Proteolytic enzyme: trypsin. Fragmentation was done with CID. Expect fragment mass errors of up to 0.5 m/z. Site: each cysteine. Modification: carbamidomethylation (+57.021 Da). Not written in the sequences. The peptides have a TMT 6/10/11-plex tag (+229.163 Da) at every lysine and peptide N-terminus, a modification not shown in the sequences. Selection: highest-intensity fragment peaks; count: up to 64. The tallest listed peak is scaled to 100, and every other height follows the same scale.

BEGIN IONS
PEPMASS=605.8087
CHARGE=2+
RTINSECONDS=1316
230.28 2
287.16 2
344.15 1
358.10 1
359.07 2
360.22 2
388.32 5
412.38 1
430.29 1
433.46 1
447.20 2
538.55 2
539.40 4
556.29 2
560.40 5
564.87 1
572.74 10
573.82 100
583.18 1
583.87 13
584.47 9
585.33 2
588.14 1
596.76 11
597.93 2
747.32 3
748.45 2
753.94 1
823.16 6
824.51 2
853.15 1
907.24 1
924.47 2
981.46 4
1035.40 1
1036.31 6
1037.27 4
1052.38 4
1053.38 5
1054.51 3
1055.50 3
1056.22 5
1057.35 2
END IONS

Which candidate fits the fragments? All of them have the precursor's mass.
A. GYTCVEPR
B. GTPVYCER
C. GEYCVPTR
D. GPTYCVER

Result: B, GTPVYCER.

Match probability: 99%
Assignments: {"287.16": "b1", "360.22": "a2", "388.32": "b2", "556.29": "a4", "584.47": "b4", "585.33": "b4+i", "596.76": "p-18^2", "747.32": "b5", "823.16": "y6", "1036.31": "b7", "1037.27": "b7+i"}